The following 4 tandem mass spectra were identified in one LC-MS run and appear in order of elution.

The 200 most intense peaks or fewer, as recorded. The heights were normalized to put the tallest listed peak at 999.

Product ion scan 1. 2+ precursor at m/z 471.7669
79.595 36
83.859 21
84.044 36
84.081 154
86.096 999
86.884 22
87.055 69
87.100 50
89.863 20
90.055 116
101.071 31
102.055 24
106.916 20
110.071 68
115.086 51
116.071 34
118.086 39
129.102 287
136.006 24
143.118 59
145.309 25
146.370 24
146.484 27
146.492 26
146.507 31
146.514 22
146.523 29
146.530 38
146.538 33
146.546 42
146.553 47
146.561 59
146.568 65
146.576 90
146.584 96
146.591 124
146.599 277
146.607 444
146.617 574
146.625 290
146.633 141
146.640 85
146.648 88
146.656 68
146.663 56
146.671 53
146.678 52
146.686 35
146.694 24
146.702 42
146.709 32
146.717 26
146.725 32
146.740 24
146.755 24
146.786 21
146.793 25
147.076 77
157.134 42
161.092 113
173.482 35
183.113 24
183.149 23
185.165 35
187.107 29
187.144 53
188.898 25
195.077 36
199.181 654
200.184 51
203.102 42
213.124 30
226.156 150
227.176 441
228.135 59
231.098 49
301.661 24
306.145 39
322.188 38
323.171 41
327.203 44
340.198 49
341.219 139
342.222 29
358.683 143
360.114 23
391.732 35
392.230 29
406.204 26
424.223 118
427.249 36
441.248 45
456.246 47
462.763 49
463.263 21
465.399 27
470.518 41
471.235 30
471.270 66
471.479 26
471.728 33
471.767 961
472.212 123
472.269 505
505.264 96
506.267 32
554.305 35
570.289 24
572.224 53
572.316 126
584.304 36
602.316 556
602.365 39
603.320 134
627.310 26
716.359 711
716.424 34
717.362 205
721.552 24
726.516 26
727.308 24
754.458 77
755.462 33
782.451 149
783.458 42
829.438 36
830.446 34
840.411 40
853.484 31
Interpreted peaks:
90.055 → y1
505.264 → y5
602.316 → y6
301.661 → y6^2
716.359 → y7
358.683 → y7^2
829.438 → y8
227.176 → b2
341.219 → b3
853.484 → b8
584.304 → y6-H2O
199.181 → a2
462.763 → precursor-H2O^2
471.767 → precursor^2
203.102 → int(TE-CO)
226.156 → int(PK)
228.135 → int(LN)
231.098 → int(TE)
327.203 → int(PKT)
340.198 → int(NPK)
441.248 → int(NPKT)
456.246 → int(PKTE)
84.044 → immonium E-H2O
84.081 → immonium K-NH3
86.096 → immonium L/I
87.055 → immonium N
102.055 → immonium E
87.100 → immonium L/I iso1
200.184 → a2 iso1
342.222 → b3 iso1
463.263 → precursor-H2O^2 iso1
472.269 → precursor^2 iso1
506.267 → y5 iso1
603.320 → y6 iso1
717.362 → y7 iso1
830.446 → y8 iso1
Peptide matches:
1. LLNPKTEGA (confidence 95%)
Matched intensity: 54%
Bonds covered: 5 of 8
Source protein: Ubiquitin carboxyl-terminal hydrolase 36 (USP36, Q9P275)
Protein's organism: Homo sapiens
Order not fixed by the main ion series: K5-G8

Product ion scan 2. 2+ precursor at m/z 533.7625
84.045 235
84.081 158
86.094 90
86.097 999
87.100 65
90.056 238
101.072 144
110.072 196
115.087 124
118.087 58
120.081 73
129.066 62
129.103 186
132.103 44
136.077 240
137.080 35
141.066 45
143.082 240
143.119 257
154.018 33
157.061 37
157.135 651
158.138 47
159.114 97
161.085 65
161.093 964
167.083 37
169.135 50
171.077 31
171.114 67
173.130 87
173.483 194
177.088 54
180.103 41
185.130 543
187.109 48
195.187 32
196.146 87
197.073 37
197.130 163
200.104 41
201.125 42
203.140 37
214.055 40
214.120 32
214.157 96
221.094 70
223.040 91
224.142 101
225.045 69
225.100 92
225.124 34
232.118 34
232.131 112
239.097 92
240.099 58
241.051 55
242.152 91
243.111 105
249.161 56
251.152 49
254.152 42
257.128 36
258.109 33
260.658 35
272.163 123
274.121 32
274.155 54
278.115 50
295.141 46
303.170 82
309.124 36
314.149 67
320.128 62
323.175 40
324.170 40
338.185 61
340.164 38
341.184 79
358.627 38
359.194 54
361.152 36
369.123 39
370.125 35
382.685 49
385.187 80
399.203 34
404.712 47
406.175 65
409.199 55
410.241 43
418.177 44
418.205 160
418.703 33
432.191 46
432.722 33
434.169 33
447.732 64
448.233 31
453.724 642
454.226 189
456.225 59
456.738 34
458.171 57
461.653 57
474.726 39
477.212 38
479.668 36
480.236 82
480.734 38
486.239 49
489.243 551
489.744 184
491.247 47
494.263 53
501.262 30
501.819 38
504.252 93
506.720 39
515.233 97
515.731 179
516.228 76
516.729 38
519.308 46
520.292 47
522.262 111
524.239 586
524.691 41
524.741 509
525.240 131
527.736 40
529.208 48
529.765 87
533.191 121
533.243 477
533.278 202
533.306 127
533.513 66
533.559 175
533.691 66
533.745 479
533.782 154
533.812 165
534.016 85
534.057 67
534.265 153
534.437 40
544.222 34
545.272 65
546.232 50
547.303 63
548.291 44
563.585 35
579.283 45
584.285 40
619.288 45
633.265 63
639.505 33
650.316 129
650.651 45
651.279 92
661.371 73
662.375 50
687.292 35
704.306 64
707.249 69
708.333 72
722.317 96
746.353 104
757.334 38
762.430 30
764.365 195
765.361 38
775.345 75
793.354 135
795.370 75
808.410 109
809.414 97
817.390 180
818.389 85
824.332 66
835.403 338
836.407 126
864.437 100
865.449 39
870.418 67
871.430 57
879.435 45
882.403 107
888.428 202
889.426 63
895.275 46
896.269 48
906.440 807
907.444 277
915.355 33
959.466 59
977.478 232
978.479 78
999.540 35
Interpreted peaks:
90.056 → y1
161.093 → y2
232.131 → y3
303.170 → y4
545.272 → y7
708.333 → y8
795.370 → y9
882.403 → y10
185.130 → b2
272.163 → b3
359.194 → b4
522.262 → b5
579.283 → b6
764.365 → b8
835.403 → b9
906.440 → b10
977.478 → b11
143.082 → y2-H2O
214.120 → y3-H2O
254.152 → b3-H2O
341.184 → b4-H2O
504.252 → b5-H2O
746.353 → b8-H2O
817.390 → b9-H2O
888.428 → b10-H2O
959.466 → b11-H2O
157.135 → a2
494.263 → a5
173.130 → int(LS-CO)
200.104 → int(QA)
201.125 → int(LS)
221.094 → int(YG)
243.111 → int(GGQ)
257.128 → int(GQA)
278.115 → int(YGG)
314.149 → int(GGQA)
406.175 → int(YGGQ)
84.045 → immonium Q-NH3
86.097 → immonium L/I
101.072 → immonium Q
136.077 → immonium Y
87.100 → immonium L/I iso1
137.080 → immonium Y iso1
158.138 → a2 iso1
765.361 → b8 iso1
818.389 → b9-H2O iso1
836.407 → b9 iso1
889.426 → b10-H2O iso1
907.444 → b10 iso1
978.479 → b11 iso1
Peptide matches:
1. ALSSYGGQAAAA (confidence 99%)
Matched intensity: 40%
Bonds covered: 9 of 11
Source protein: RNA-binding protein 14 (RBM14, Q96PK6)
Protein's organism: Homo sapiens
Order not fixed by the main ion series: A1-L2, G7-Q8

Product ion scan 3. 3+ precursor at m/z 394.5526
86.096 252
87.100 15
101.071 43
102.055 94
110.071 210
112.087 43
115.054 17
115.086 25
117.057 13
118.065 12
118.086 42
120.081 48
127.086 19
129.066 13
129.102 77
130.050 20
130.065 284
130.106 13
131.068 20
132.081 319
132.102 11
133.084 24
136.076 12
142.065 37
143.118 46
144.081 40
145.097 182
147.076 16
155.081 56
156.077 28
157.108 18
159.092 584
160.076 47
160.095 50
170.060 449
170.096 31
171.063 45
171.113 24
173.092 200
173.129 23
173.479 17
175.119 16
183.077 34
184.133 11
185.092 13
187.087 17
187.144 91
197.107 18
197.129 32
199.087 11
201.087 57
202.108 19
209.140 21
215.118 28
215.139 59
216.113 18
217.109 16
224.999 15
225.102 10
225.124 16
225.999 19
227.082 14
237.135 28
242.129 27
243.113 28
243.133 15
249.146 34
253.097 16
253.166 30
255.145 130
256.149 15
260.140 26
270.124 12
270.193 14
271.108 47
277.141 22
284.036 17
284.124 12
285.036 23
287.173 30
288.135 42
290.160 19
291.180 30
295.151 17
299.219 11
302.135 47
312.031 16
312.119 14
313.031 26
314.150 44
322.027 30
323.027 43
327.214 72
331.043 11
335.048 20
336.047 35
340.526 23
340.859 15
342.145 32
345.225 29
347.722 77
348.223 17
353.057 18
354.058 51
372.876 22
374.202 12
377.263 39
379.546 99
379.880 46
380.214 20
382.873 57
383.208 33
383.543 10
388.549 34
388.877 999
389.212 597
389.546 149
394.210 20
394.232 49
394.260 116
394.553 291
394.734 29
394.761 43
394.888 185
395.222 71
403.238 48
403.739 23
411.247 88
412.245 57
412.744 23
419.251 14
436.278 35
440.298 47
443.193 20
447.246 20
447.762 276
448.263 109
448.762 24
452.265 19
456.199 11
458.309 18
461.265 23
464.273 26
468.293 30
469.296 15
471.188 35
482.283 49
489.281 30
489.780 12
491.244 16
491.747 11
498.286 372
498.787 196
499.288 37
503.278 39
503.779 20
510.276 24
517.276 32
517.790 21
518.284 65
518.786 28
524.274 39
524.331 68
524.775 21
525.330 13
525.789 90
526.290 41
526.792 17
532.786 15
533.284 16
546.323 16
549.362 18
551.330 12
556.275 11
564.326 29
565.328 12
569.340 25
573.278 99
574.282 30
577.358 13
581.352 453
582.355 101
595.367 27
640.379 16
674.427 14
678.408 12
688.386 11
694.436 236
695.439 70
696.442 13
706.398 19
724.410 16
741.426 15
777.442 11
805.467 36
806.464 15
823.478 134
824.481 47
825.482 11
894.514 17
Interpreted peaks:
118.086 → y1
255.145 → y2
411.247 → y3
524.331 → y4
581.352 → y5
291.180 → y5^2
694.436 → y6
347.722 → y6^2
823.478 → y7
412.245 → y7^2
894.514 → y8
447.762 → y8^2
498.286 → y9^2
288.135 → b2
532.786 → b9^2
237.135 → y2-H2O
564.326 → y5-NH3
805.467 → y7-H2O
403.238 → y7-H2O^2
489.281 → y9-H2O^2
270.124 → b2-H2O
524.274 → b9-NH3^2
260.140 → a2
388.549 → precursor-H2O^3
388.877 → precursor-NH3^3
394.553 → precursor^3
143.118 → int(LG-CO)
145.097 → int(TA-CO)
155.081 → int(TA-H2O)
171.113 → int(LG)
173.092 → int(TA)
183.077 → int(AE-H2O)
201.087 → int(AE)
215.139 → int(EL-CO)
225.124 → int(EL-H2O)
243.133 → int(EL)
270.193 → int(IR)
284.124 → int(TAE-H2O)
302.135 → int(TAE)
327.214 → int(GIR)
440.298 → int(LGIR)
464.273 → int(GIRH)
86.096 → immonium L/I
102.055 → immonium E
110.071 → immonium H
112.087 → immonium R-NH3
159.092 → immonium W
87.100 → immonium L/I iso1
160.095 → immonium W iso1
256.149 → y2 iso1
348.223 → y6^2 iso1
389.212 → precursor-NH3^3 iso1
389.546 → precursor-NH3^3 iso2
394.888 → precursor^3 iso1
395.222 → precursor^3 iso2
403.739 → y7-H2O^2 iso1
412.744 → y7^2 iso1
448.263 → y8^2 iso1
448.762 → y8^2 iso2
489.780 → y9-H2O^2 iso1
498.787 → y9^2 iso1
499.288 → y9^2 iso2
524.775 → b9-NH3^2 iso1
525.330 → y4 iso1
533.284 → b9^2 iso1
565.328 → y5-NH3 iso1
582.355 → y5 iso1
695.439 → y6 iso1
696.442 → y6 iso2
806.464 → y7-H2O iso1
824.481 → y7 iso1
825.482 → y7 iso2
Peptide matches:
1. WTAELGIRHV (confidence 99%)
Matched intensity: 63%
Bonds covered: 9 of 9
Source protein: Ubiquitin-conjugating enzyme E2 S (UBE2S, Q16763)
Protein's organism: Homo sapiens
Order not fixed by the main ion series: none

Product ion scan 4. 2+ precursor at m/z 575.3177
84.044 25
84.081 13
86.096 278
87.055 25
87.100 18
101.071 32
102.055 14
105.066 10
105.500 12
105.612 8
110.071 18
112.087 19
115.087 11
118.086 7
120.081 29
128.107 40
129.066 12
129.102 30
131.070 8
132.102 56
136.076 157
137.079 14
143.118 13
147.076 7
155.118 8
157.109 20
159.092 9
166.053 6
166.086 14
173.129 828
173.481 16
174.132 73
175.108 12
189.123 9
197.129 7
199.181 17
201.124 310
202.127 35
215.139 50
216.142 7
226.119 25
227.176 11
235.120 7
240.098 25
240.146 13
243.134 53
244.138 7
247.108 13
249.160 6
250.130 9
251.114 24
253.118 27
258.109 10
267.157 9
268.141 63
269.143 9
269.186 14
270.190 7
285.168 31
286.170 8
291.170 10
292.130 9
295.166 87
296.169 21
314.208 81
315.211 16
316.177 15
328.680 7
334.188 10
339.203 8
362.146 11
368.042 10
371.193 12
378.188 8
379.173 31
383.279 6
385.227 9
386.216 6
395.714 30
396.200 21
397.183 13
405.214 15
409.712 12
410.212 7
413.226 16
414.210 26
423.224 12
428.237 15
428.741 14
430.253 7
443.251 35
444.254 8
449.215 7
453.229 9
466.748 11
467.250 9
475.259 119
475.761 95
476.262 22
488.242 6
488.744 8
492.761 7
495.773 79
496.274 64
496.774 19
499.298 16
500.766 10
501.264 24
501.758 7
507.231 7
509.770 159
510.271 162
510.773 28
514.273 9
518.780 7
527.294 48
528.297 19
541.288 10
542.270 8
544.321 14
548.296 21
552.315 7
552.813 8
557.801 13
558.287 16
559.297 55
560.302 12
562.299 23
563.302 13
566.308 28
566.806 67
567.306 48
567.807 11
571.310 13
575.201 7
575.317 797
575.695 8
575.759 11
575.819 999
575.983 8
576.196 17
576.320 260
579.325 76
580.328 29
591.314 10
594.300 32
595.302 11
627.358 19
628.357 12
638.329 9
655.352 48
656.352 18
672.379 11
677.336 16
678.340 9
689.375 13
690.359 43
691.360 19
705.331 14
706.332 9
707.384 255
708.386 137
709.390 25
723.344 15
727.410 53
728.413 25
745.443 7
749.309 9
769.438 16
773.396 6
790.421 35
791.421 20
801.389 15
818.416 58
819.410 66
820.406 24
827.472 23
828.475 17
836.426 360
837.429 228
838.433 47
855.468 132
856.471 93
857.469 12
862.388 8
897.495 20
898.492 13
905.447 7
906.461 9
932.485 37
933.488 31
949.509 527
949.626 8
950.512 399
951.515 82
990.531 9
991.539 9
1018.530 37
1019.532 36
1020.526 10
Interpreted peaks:
132.102 → y1
295.166 → y2
423.224 → y3
579.325 → y4
707.384 → y5
836.426 → y6
949.509 → y7
475.259 → y7^2
201.124 → b2
314.208 → b3
443.251 → b4
571.310 → b5
727.410 → b6
855.468 → b7
428.237 → b7^2
1018.530 → b8
509.770 → b8^2
405.214 → y3-H2O
562.299 → y4-NH3
690.359 → y5-NH3
818.416 → y6-H2O
409.712 → y6-H2O^2
932.485 → y7-NH3
466.748 → y7-NH3^2
500.766 → b8-H2O^2
173.129 → a2
827.472 → a7
990.531 → a8
566.308 → precursor-H2O^2
566.806 → precursor-NH3^2
575.317 → precursor^2
199.181 → int(IL-CO)
215.139 → int(LE-CO)
227.176 → int(IL)
240.098 → int(EQ-H2O)
243.134 → int(LE)
258.109 → int(EQ)
285.168 → int(QR)
292.130 → int(QY)
371.193 → int(LEQ)
396.200 → int(EQR-H2O)
413.226 → int(QRQ)
414.210 → int(EQR)
527.294 → int(LEQR)
542.270 → int(EQRQ)
84.044 → immonium E-H2O
86.096 → immonium L/I
101.071 → immonium Q
102.055 → immonium E
112.087 → immonium R-NH3
136.076 → immonium Y
87.100 → immonium L/I iso1
137.079 → immonium Y iso1
174.132 → a2 iso1
202.127 → b2 iso1
216.142 → int(LE-CO) iso1
244.138 → int(LE) iso1
286.170 → int(QR) iso1
296.169 → y2 iso1
315.211 → b3 iso1
410.212 → y6-H2O^2 iso1
428.741 → b7^2 iso1
444.254 → b4 iso1
467.250 → y7-NH3^2 iso1
475.761 → y7^2 iso1
476.262 → y7^2 iso2
510.271 → b8^2 iso1
510.773 → b8^2 iso2
528.297 → int(LEQR) iso1
563.302 → y4-NH3 iso1
567.306 → precursor-NH3^2 iso1
567.807 → precursor-NH3^2 iso2
575.819 → precursor^2 iso1
576.320 → precursor^2 iso2
580.328 → y4 iso1
691.360 → y5-NH3 iso1
708.386 → y5 iso1
709.390 → y5 iso2
728.413 → b6 iso1
828.475 → a7 iso1
837.429 → y6 iso1
838.433 → y6 iso2
856.471 → b7 iso1
857.469 → b7 iso2
933.488 → y7-NH3 iso1
950.512 → y7 iso1
951.515 → y7 iso2
991.539 → a8 iso1
1019.532 → b8 iso1
Peptide matches:
1. SILEQRQYL (confidence 99%)
Matched intensity: 82%
Bonds covered: 7 of 8
Source protein: Pre-mRNA-splicing factor ATP-dependent RNA helicase PRP16 (DHX38, Q92620)
Protein's organism: Homo sapiens
Order not fixed by the main ion series: S1-I2

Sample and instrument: Sample from Homo sapiens. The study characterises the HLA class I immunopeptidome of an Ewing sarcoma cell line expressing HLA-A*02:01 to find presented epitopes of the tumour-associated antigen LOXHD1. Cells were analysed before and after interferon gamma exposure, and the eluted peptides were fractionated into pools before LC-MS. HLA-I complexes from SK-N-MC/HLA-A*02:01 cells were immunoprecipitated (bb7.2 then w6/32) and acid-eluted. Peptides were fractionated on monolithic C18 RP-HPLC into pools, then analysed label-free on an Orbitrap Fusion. Conditions of this sample: run type: fraction series; strain: SK-N-MC expressing HLA-A*02:01; material: cells; health: Ewing sarcoma; treatment: interferon gamma; dose: 100 IU/mL; time: 24 h; extract: HLA class I peptides (bb7.2 immunoprecipitation); fraction: 10. Enzyme: none (no digestion step). Setup: Orbitrap Fusion, HCD.